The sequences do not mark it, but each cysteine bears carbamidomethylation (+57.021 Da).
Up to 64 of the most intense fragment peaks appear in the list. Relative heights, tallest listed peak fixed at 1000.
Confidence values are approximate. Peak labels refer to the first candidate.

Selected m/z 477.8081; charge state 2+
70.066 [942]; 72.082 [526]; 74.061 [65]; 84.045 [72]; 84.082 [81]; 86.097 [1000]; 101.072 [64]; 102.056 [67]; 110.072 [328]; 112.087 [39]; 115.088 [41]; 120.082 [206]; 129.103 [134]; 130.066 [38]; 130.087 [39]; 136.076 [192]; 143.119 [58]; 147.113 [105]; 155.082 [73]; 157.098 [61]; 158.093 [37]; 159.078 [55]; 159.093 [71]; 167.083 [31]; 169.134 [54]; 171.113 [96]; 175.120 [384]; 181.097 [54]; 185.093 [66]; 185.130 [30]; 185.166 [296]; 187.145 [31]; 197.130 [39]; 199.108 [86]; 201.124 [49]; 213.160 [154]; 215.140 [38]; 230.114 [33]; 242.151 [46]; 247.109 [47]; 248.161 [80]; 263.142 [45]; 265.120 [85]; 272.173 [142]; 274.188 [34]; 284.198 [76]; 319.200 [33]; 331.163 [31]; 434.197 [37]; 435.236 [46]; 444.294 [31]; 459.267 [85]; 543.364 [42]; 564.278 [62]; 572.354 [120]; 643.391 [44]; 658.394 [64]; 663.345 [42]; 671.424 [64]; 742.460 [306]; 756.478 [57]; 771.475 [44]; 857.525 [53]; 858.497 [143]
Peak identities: 175.120 (y(1)), 274.188 (y(2)), 459.267 (y(4)), 572.354 (y(5)), 671.424 (y(6)), 742.460 (y(7)), 213.160 (b(2)), 284.198 (b(3)), 158.093 (y(1)-NH3), 185.166 (a(2)), 143.119 (internal VA-CO), 171.113 (internal VA), 185.130 (internal LA), 72.082 (Imm-V), 86.097 (Imm-L/I), 112.087 (Imm-R-NH3)
Rank 1: LVAVLANVR (prob. 0.99)
Mass error: -0.6 ppm
Explained intensity: 44%
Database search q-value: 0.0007
Organism: Streptomyces rimosus

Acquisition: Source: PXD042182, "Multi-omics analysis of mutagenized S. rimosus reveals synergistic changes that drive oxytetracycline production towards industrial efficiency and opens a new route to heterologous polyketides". Sample source (organism): Streptomyces rimosus subsp. rimosus. Recorded for this sample: material: cells. Cleaved with trypsin. MS/MS acquired on Q Exactive HF. Where isotope peaks gave a fragment's charge, it was converted to its singly charged m/z.